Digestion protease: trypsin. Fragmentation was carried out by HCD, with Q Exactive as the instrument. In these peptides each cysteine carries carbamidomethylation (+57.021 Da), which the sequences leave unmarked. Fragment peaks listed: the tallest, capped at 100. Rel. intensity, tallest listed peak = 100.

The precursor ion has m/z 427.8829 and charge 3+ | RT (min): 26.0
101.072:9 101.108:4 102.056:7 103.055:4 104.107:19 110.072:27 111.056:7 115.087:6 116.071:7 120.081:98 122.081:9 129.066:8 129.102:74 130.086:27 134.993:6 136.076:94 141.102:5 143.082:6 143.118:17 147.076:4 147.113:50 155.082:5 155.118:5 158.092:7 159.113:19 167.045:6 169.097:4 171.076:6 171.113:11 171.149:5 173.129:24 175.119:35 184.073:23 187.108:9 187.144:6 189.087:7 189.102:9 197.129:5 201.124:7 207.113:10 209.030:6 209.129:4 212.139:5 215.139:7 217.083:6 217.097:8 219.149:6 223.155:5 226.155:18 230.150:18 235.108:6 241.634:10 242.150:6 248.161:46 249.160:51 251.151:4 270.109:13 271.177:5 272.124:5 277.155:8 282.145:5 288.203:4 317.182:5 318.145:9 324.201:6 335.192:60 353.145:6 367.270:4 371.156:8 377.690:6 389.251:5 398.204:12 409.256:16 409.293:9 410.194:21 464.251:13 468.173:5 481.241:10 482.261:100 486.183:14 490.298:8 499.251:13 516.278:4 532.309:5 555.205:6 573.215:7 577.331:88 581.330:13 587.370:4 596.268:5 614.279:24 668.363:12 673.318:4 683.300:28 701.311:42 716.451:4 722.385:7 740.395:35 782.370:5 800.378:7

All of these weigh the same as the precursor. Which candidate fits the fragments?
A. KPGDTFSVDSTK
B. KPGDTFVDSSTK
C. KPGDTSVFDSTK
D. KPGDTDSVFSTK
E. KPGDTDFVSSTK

Choice D, KPGDTDSVFSTK.

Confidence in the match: 0.99
Peaks accounted for: a(1) (101.11); y(2)-NH3 2+ (116.07); imm(F) (120.08); y(1)-H2O (129.10); y(1)-NH3 (130.09); y(1) (147.11); int(PG) (155.08); int(SV-CO) (159.11); int(SV-H2O) (169.10); int(ST-H2O) (171.08); int(SV) (187.11); int(ST) (189.09); int(FS-CO) (207.11); b(2)-NH3 (209.13); int(DT) (217.08); int(FS-H2O) (217.10); b(2) (226.16); y(2)-H2O (230.15); int(FS) (235.11); y(4) 2+ (241.63); y(2) (248.16); int(PGD) (270.11); y(3)-H2O (317.18); y(3) (335.19); int(PGDT) (371.16); b(4) (398.20); y(4)-H2O (464.25); b(5)-H2O (481.24); y(4) (482.26); int(PGDTD) (486.18); b(5) (499.25); int(PGDTDS) (573.22); y(5) (581.33); b(6)-H2O (596.27); b(6) (614.28); y(6) (668.36); a(7) (673.32); b(7)-H2O (683.30); b(7) (701.31); b(8)-H2O (782.37); b(8) (800.38)